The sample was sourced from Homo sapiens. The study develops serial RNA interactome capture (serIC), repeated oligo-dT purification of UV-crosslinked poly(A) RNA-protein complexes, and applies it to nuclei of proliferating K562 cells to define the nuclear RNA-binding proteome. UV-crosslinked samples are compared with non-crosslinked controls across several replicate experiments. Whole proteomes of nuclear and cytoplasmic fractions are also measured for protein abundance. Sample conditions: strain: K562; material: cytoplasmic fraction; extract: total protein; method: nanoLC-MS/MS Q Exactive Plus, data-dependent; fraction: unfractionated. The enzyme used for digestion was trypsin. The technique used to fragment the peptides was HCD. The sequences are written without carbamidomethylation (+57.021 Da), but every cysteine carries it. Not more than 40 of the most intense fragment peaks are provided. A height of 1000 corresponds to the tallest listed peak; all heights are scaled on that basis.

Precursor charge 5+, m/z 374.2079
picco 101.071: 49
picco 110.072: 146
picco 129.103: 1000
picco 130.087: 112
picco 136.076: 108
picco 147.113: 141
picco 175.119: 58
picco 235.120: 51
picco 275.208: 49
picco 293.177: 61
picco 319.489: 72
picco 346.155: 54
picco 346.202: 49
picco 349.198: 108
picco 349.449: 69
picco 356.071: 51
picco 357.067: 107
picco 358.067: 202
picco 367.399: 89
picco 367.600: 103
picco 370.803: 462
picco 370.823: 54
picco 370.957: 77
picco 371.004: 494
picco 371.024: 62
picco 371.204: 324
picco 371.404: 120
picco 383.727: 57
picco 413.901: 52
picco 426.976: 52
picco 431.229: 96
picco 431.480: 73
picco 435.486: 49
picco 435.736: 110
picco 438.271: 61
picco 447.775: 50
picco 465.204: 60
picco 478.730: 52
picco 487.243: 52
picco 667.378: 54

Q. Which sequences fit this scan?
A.
1. KCGKHQPHKVTQYKK - 0.99

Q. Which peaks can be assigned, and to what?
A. y1-H2O+ (129.10), precursor-NH3^5 M+1 (371.00), precursor-NH3^5 (370.80), precursor-NH3^5 M+2 (371.20), H immonium (110.07), y1+ (147.11), precursor-NH3^5 M+3 (371.40), y1-NH3+ (130.09), Y immonium (136.08), y3+ (438.27), y6++ (383.73), y5+ (667.38), b3+ (346.16), b8++ (487.24), b8-NH3++ (478.73), y7++ (447.78), Q immonium (101.07), y2+ (275.21)

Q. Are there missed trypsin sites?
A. Yes, 4: after K1, K4, K9 and K14.